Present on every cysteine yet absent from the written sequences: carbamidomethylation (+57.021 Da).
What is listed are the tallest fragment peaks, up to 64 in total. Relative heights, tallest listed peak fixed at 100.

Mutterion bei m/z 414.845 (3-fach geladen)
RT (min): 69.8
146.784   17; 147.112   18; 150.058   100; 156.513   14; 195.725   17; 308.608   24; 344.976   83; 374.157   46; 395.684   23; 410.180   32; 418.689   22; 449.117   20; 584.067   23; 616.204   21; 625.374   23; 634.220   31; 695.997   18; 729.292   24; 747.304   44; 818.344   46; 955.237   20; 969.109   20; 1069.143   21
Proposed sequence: EHHDDLAQFM
ID confidence: 0.85
PTMs: none; Molecular formula: C53H75N15O18S; Calculated mass: 1241.5135 Da; Backbone bonds with an ion: 4 of 9; Precursor neutral mass: 1241.513 Da; Peptide ends: one end was not made by the enzyme; Residues the ladder does not order: E1-D5, Q8-F9
Peak labels: y(1) (150.06); b(5)-18^2+ (308.61); b(6)^2+ (374.16); b(5)-18 (616.20); b(5) (634.22); b(6)-18 (729.29); b(6) (747.30); b(7) (818.34)

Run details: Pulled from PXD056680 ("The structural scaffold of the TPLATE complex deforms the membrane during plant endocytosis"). Sample source (organism): Arabidopsis thaliana. The study determines the structure and flexibility of the plant TPLATE endocytic complex by integrative structural approaches including crosslinking mass spectrometry. The digesting enzyme was trypsin.